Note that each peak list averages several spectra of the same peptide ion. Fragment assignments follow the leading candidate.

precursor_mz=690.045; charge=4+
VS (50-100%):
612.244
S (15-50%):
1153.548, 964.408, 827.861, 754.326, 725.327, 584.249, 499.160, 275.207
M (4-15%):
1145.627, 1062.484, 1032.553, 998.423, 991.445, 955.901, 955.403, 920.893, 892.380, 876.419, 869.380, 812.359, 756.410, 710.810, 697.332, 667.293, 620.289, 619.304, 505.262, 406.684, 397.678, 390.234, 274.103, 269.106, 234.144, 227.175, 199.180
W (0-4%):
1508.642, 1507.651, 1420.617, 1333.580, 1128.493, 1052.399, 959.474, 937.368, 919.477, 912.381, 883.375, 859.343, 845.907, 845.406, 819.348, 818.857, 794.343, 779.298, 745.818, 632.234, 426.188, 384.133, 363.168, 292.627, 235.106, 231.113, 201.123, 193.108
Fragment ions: 275.21 (y2); 390.23 (y3); 505.26 (y4); 619.30 (y5); 876.42 (y7); 991.45 (y8); 1062.48 (y9); 269.11 (b2); 384.13 (b3); 499.16 (b4); 612.24 (b5); 725.33 (b6); 363.17 (b6++); 812.36 (b7); 406.68 (b7++); 869.38 (b8); 998.42 (b9); 964.41 (y17-H2O++); 794.34 (b7-H2O); 397.68 (b7-H2O++); 426.19 (b8-H2O++); 584.25 (a5); 697.33 (a6); 199.18 (int(II-CO)); 201.12 (int(IS)); 227.18 (int(II)); 235.11 (int(FS)); 274.10 (int(SGE))
Plausible peptides:
  HMDDIISGEFSSGMM(cam)ADWANDDKK	65%
  HMDDIISGEFSSGM(cam)MADWANDDKK	35%
The fragments leave the site open.

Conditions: This sample is of Escherichia coli origin. Frag. method: HCD.